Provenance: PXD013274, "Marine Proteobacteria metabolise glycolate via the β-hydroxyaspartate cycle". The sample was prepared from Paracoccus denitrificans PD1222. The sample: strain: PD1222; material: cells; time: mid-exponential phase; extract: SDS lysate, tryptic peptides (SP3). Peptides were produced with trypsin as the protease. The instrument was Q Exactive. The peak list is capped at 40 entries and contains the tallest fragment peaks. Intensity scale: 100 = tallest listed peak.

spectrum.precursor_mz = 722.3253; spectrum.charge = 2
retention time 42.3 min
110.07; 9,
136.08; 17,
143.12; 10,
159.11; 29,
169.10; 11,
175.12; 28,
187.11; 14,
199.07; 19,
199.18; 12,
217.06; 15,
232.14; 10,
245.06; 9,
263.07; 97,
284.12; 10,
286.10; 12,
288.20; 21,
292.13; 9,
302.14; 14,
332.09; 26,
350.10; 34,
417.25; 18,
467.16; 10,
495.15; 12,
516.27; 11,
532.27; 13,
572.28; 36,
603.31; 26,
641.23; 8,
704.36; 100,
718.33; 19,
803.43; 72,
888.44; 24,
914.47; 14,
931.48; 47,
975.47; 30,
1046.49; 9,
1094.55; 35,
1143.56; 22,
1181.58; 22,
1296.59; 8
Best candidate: M[Oxidation]DSYQVTADELR, 0.99
Formula: C59H94N16O24S
Calculated mass: 1442.6348 Da
Mass error: +0.9 ppm
Share of listed intensity explained: 68%
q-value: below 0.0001
Source protein: GapR-like DNA-binding domain-containing protein (Pden_1740, A1B2U3)
Protein positions: 1-12
Observed mass: 1442.636 Da
Peak annotations: 175.12 y1 | 288.20 y2 | 417.25 y3 | 532.27 y4 | 603.31 y5 | 704.36 y6 | 803.43 y7 | 931.48 y8 | 1094.55 y9 | 1181.58 y10 | 263.07 b2 | 350.10 b3 | 641.23 b5 | 914.47 y8-NH3 | 199.07 b2-CH4SO | 245.06 b2-H2O | 286.10 b3-CH4SO | 332.09 b3-H2O | 495.15 b4-H2O | 292.13 internal YQ | 136.08 Imm-Y